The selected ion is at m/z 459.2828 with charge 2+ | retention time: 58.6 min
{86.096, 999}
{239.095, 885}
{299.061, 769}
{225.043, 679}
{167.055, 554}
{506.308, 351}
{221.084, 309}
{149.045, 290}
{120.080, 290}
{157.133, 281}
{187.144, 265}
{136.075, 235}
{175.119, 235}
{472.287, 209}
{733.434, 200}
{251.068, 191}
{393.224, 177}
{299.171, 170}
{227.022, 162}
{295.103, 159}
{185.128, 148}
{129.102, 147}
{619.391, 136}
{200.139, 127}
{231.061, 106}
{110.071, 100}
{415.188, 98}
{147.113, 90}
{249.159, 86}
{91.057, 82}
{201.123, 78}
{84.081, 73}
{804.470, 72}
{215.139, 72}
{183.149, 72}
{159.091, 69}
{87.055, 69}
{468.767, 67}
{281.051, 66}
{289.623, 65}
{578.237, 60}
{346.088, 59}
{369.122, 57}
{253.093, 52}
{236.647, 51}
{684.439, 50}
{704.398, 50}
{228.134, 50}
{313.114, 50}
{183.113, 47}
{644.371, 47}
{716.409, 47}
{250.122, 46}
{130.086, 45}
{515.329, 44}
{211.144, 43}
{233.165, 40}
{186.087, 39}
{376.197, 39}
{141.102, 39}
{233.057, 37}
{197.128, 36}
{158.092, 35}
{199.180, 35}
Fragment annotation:
- y1, 175.119
- y3, 393.224
- y4, 506.308
- y5, 619.391
- y6, 733.434
- y7, 804.470
- b2, 185.128
- b3, 299.171
- y1-NH3, 158.092
- y3-NH3, 376.197
- y6-NH3, 716.409
- a2, 157.133
- Imm-L/I, 86.096
- Imm-N, 87.055
- Imm-F, 120.080
Best candidate: LANILFAR (99%)
Molecular formula: C43H72N12O10; Monoisotopic mass: 916.5494 Da; Matched intensity: 31%; Bond coverage: 6 of 7; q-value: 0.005

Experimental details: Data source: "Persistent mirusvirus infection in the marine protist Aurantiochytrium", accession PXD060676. Experimental condition: organism: Aurantiochytrium limacinum; strain: ATCC MYA-1381. The digesting enzyme was trypsin. Instrument and fragmentation method: Orbitrap Fusion Lumos, HCD.